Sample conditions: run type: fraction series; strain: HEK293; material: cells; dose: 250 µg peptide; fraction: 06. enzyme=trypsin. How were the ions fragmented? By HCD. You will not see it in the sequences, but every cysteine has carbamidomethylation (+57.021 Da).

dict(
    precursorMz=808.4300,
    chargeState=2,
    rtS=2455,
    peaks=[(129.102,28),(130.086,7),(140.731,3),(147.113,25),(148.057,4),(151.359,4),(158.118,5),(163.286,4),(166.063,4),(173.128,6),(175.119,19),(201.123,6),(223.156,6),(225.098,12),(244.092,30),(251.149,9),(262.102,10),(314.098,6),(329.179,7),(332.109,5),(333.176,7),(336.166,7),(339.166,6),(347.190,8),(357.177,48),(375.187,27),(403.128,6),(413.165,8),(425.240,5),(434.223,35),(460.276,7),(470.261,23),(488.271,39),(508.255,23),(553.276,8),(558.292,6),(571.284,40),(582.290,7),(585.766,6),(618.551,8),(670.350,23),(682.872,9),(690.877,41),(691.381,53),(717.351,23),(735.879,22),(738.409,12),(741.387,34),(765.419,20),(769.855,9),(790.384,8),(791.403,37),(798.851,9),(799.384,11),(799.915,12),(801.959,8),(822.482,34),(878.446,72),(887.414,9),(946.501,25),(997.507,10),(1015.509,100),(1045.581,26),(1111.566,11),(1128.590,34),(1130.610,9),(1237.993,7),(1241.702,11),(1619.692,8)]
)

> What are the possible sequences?
#1 SSSLLIHHAVHTGEK, probability 99%

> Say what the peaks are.
129.102 -> y1-18, 130.086 -> y1-17, 147.113 -> y1, 173.128 -> int SL-28, 201.123 -> int SL, 223.156 -> int IH-28, 244.092 -> b3-18, 251.149 -> int IH, 262.102 -> b3, 333.176 -> y3, 347.190 -> a4, 357.177 -> b4-18, 375.187 -> b4, 434.223 -> y4, 460.276 -> a5, 470.261 -> b5-18, 488.271 -> b5, 508.255 -> y9^2, 553.276 -> y5-18, 571.284 -> y5, 670.350 -> y6, 738.409 -> b7, 741.387 -> y7, 799.915 -> parent-17^2, 878.446 -> y8, 946.501 -> b9, 1015.509 -> y9, 1045.581 -> b10, 1111.566 -> y10-17, 1128.590 -> y10

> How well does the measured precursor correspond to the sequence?
The expected m/z is 808.4312, making the error -1.5 ppm.

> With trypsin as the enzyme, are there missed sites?
No.

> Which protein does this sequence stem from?
Zinc finger protein 239 (ZNF239, Q16600), residues 275 to 289.